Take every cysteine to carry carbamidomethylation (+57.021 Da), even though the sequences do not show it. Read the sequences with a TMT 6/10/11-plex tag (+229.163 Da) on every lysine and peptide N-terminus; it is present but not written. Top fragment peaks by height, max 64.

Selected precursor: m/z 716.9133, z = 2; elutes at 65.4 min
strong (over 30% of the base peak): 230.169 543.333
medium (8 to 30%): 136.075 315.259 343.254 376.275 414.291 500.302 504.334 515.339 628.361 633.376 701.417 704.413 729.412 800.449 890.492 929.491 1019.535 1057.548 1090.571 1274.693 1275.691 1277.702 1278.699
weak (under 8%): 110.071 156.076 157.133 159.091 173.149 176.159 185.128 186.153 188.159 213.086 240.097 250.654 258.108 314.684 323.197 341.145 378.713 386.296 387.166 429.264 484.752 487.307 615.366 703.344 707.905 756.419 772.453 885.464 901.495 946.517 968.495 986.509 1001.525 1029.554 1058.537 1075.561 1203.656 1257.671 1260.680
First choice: IAEWAEQK (0.99)
PTMs: only the fixed ones
Formula: C60[13C]8H107N13[15N]2O18
Error: -0.5 ppm
Explained intensity: 68%
Bonds covered: 7 of 7
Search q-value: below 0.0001
Organism: Drosophila melanogaster
Precursor neutral mass: 1431.812 Da
Stretches of unproven order: none
Fragment ions: tag ion (230.169); b3 (543.333); a1 (315.259); b1 (343.254); y7 (1090.571); y4 (704.413); y1 (376.275); y5 (890.492); b2 (414.291); y2 (504.334); b4 (729.412); b6 (929.491); b5 (800.449); y3 (633.376); b7 (1057.548); y6 (1019.535); a3 (515.339); a4 (701.417); immonium W (159.091); int AEW (387.166); a6 (901.495); a7 (1029.554); precursor-H2O++ (707.905); y2-NH3 (487.307); a2 (386.296); a5 (772.453); int EQ-H2O (240.097); int EQ (258.108); y3-H2O (615.366); y6-H2O (1001.525)

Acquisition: Sample species: Drosophila melanogaster. The sample: material: embryos; time: 18-24 h after egg laying; extract: anti-HA immunoprecipitation; mixed conditions: BRWD3-HA IP and Oregon-R control IP, 3 replicates each. Protease: trypsin. Acquired on Orbitrap Fusion with HCD.